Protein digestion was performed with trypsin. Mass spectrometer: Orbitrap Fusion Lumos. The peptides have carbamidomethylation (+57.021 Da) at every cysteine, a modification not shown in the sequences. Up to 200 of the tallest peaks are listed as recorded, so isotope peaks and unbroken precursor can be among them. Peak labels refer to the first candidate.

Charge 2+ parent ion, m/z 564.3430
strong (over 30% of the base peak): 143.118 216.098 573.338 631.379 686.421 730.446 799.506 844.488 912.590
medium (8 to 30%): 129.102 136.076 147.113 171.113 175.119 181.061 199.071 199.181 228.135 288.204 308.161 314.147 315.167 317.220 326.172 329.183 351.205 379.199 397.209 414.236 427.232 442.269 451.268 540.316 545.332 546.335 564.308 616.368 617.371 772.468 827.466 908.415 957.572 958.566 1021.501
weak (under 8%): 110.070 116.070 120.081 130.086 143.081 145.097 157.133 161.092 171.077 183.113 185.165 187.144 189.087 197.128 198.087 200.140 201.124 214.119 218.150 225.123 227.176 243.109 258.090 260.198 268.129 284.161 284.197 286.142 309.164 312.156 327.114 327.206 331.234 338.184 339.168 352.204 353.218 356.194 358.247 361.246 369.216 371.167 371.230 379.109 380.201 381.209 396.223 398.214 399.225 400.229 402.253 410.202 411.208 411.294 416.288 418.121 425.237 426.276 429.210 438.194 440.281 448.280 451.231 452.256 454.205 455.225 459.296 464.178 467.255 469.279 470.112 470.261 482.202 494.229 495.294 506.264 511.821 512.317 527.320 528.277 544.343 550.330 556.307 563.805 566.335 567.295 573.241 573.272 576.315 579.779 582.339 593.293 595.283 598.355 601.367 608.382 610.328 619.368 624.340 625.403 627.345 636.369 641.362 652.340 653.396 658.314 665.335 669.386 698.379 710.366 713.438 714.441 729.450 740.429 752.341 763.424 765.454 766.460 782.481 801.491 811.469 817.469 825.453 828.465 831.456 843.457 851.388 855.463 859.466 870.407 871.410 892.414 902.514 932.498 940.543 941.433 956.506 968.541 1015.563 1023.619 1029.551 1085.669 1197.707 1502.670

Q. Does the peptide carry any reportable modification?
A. The answer is no.

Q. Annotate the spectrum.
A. 129.102 (y1-H2O+); 130.086 (y1-NH3+); 147.113 (y1+); 198.087 (b2-H2O+); 199.071 (b2-NH3+); 216.098 (b2+); 260.198 (y2+); 312.156 (b3-NH3+); 314.147 (int. NQA); 329.183 (b3+); 331.234 (y3+); 356.194 (int. INQ); 425.237 (b4-NH3+); 427.232 (int. INQA); 442.269 (b4+); 459.296 (y4+); 469.279 (int. LINQ); 512.317 (y9-NH3++); 556.307 (y5-NH3+); 573.338 (y5+); 686.421 (y6+); 782.481 (y7-NH3+); 799.506 (y7+); 912.590 (y8+); 1023.619 (y9-NH3+)

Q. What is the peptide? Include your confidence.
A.
1. SQILINQALK (0.99)

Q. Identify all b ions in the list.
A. b2, b3 and b4.

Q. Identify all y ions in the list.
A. y1, y2, y3, y4, y5, y6, y7 and y8.

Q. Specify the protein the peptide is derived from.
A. IQ motif and ubiquitin-like domain-containing protein (g.25500, A0A1B6H340, Cuerna arida), residues 287 to 296.

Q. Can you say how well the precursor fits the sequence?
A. Expected m/z 564.3428; deviation +0.4 ppm.